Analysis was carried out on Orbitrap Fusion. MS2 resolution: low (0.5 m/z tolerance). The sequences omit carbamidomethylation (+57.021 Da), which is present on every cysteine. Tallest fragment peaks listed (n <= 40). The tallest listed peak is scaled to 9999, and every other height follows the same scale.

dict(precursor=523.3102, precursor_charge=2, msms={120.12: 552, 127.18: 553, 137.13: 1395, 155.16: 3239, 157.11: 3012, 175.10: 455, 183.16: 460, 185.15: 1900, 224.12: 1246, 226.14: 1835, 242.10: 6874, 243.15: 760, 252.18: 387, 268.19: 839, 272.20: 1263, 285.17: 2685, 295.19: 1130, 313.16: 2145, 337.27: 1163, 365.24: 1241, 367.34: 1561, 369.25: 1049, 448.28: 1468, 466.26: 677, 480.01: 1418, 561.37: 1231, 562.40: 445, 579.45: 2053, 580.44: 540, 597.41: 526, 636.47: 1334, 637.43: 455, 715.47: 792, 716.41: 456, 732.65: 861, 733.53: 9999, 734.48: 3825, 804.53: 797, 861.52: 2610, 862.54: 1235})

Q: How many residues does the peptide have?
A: Length: 11 residues.

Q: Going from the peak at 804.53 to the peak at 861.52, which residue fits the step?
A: The separation is 56.99, consistent with glycine (G) at residue mass 57.02.

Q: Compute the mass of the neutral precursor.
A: Taking the proton mass 1.00728 off the m/z and then multiplying by 2 gives 1044.606 Da.

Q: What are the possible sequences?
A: SPGAPGPLTLK[Label:13C(6)15N(2)]
Certainty: 99%

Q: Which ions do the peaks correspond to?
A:
733.53 → y7
242.10 → b3
734.48 → y7 isotope
155.16 → y1
157.11 → a2
285.17 → a4
861.52 → y9
313.16 → b4
579.45 → y5
185.15 → b2
367.34 → y7++
480.01 → y10++
137.13 → y1-H2O
636.47 → y6
224.12 → b3-H2O
862.54 → y9 isotope
561.37 → y5-H2O
295.19 → b4-H2O
369.25 → y3
268.19 → y2
804.53 → y8
715.47 → y7-H2O
580.44 → y5 isotope
637.43 → y6 isotope

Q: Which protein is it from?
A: Zyxin (ZYX, Q15942), residues 344 to 354.